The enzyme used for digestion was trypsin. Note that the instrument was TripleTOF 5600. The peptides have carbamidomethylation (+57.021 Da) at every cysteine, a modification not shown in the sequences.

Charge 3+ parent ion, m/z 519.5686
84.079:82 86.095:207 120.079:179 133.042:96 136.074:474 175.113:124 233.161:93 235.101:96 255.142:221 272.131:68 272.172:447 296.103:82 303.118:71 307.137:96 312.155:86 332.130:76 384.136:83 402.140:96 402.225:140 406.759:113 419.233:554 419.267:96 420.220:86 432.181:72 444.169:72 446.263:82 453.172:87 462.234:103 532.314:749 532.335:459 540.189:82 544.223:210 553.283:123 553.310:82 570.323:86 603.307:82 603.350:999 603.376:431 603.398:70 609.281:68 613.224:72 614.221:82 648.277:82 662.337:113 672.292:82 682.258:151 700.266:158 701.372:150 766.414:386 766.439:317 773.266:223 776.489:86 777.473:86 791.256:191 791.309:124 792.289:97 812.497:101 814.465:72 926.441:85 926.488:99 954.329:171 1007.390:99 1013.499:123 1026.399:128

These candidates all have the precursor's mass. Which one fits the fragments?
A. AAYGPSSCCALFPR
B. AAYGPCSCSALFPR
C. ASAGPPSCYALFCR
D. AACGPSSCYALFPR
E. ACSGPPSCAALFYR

Candidate D: AACGPSSCYALFPR. Counting the matched b and y ions gives 5 for A, 5 for B, 0 for C, 10 for D and 0 for E.

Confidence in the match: confident
Marked peaks:
86.095,immonium L/I
120.079,immonium F
133.042,immonium C(cam)
136.074,immonium Y
255.142,y2-NH3
272.172,y2
303.118,b3
402.140,int(CGPS)
419.233,y3
532.335,y4
544.223,b6
603.350,y5
613.224,b7-H2O
766.414,y6
773.266,b8-H2O
926.441,y7
954.329,b9
1007.390,b10-H2O
1013.499,y8